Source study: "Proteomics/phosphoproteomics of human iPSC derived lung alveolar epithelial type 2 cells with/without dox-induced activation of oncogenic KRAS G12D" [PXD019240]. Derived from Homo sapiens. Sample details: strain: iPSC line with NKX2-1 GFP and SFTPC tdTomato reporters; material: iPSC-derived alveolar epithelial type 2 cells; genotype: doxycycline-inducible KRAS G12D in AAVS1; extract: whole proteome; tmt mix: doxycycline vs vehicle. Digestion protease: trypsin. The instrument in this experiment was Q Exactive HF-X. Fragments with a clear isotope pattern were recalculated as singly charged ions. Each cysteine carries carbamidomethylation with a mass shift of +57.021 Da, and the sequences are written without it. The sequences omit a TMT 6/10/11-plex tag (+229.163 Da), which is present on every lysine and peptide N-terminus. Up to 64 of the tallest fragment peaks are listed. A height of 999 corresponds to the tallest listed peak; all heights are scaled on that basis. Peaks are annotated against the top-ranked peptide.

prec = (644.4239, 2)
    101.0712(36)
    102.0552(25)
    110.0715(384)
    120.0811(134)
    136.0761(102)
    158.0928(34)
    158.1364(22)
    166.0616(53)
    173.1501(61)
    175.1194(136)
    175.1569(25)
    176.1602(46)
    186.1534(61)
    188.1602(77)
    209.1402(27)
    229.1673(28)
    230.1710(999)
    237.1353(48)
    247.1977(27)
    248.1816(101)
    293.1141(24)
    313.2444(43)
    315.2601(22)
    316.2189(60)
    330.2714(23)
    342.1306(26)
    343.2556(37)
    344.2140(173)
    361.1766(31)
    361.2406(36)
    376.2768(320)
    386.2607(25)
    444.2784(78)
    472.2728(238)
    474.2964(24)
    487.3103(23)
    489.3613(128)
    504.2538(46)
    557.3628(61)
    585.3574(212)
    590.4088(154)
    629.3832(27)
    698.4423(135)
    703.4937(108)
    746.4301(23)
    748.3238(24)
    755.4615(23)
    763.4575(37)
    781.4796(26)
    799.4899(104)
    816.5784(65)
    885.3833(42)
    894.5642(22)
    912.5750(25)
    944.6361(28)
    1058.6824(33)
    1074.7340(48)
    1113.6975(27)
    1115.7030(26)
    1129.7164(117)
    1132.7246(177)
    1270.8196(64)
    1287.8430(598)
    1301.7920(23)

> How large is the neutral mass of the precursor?
1286.833 Da; that is (m/z − 1.00728) times 2.

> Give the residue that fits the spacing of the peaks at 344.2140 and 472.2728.
The difference is 128.0588, which corresponds to glutamine (Q), residue mass 128.0586.

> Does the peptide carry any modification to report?
Nope.

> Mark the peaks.
101.0712 Imm-Q; 230.1710 intact tag; 316.2189 a1; 344.2140 b1; 376.2768 y1; 444.2784 a2; 472.2728 b2; 489.3613 y2; 557.3628 a3; 585.3574 b3; 590.4088 y3; 698.4423 b4; 703.4937 y4; 781.4796 b5-H2O; 799.4899 b5; 816.5784 y5; 894.5642 b6-H2O; 912.5750 b6; 944.6361 y6; 1287.8430 precursor

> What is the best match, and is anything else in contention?
NQLLTLK
Estimated probability: 99%

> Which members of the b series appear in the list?
b1, b2, b3, b4, b5 and b6.

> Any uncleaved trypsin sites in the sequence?
None present.

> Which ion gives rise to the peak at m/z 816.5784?
At m/z 816.5784 the ion is y5, which denotes the last 5 residues (LLTLK), charge 1+.

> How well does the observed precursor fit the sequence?
The error is +0.4 ppm, given a calculated m/z of 644.4237.